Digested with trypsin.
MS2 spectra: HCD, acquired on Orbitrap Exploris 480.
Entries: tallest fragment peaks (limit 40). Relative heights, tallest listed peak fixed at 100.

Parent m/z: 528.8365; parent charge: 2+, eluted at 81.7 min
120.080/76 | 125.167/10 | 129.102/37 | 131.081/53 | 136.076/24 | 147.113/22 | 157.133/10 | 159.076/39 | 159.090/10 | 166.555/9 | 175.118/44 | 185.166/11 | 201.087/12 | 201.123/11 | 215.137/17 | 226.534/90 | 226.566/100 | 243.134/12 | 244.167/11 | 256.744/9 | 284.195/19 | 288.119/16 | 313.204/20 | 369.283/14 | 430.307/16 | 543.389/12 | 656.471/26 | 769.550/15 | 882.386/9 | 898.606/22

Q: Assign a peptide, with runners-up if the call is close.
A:
  SAEILLGLLK | 99%

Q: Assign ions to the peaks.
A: 147.113 is y_1 | 430.307 is y_4 | 543.389 is y_5 | 656.471 is y_6 | 769.550 is y_7 | 898.606 is y_8 | 159.076 is b_2 | 288.119 is b_3 | 129.102 is y_1-H2O | 131.081 is a_2 | 284.195 is int. LLG

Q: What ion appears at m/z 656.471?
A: For m/z 656.471, the assignment is y_6: the last 6 residues (LLGLLK), charge 1+.

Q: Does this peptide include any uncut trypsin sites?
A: Missed cleavages: none.

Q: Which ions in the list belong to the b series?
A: b2 and b3.

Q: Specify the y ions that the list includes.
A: y1, y4, y5, y6, y7 and y8.